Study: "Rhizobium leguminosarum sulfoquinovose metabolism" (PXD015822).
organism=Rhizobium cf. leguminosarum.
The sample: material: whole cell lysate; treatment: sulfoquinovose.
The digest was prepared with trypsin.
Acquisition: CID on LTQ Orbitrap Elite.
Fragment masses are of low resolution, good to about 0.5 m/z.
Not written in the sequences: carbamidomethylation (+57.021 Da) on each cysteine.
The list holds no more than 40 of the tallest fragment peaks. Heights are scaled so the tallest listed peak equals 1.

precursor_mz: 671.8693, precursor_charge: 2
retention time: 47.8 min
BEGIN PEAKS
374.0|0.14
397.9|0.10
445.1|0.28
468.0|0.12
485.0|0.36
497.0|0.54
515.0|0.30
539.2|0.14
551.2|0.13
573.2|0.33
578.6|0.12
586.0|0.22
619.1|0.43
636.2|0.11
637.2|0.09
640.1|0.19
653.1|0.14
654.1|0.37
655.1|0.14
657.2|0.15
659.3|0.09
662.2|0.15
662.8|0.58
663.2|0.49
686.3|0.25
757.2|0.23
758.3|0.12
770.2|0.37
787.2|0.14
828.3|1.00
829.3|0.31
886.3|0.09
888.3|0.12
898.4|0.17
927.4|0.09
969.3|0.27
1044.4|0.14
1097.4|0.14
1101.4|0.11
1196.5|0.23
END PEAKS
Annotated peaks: 374.0 y3 +QVK, 445.1 y4 +A, 573.2 y5 +Q, 686.3 y6 +L, 757.2 y7 +A, 828.3 y8 +A, 927.4 y9 +V, 578.6 y11(2+) +QT, 515.0 b5, 586.0 b6 +A, 657.2 b7 +A, 770.2 b8 +L, 898.4 b9 +Q, 969.3 b10 +A, 1097.4 b11 +Q, 1196.5 b12 +V, 397.9 b4-H2O, 497.0 b5-H2O, 640.1 b7-NH3, 662.8 prec-H2O(2+), 758.3 y7 iso1, 829.3 y8 iso1
Leading candidate: DAQTVAALQAQVK
Reliability: firm
Precursor error: -0.9 ppm
Matched intensity: 65%
Bonds covered: 10 of 12
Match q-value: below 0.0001
Observed mass: 1341.724 Da
Residues whose order the peaks leave open: D1-A2, Q3-T4